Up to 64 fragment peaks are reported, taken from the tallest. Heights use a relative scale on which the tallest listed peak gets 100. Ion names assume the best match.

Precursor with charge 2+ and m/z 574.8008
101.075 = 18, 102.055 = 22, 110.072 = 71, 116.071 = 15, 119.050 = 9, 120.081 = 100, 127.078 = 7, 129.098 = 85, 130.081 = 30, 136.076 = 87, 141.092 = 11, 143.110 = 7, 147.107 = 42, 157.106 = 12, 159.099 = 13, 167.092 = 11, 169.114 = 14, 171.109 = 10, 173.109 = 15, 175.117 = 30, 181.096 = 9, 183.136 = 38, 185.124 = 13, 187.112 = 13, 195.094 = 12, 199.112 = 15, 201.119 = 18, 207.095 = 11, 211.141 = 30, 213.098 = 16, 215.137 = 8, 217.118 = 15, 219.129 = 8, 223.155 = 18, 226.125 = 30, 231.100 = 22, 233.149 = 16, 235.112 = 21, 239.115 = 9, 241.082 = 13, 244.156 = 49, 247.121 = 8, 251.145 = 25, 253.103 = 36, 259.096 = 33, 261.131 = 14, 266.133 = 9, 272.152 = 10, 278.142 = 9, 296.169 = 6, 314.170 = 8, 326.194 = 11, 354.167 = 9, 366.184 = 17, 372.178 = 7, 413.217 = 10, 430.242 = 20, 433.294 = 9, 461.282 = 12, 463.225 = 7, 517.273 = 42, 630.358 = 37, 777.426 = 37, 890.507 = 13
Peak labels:
a1 102.055
F immonium 120.081
y1 175.117
a2 231.100
b2-H2O 241.082
b2 259.096
b3-H2O 354.167
b3 372.178
y4-NH3 413.217
y4 430.242
y5 517.273
y6 630.358
y7 777.426
y8 890.507
Ranked matches:
#1 EELFLSPASR: 0.99
Theoretical neutral mass: 1147.5873 Da
Precursor mass error: -0.3 ppm
Bond coverage: 6 of 9
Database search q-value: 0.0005
Measured neutral mass: 1147.587 Da
Order not fixed by the main ion series: P7-S9

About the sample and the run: This sample is of Campylobacter jejuni subsp. jejuni 81116 origin. Experimental condition: strain: 81116; genome: CP000814; material: cells; extract: periplasmic proteins (osmotic shock, TCA precipitation); medium: BHI with 5% fetal bovine serum; time: 16-18 h; setting: microaerobic, 37 °C. The protease used was trypsin. Spectrometer: Q Exactive.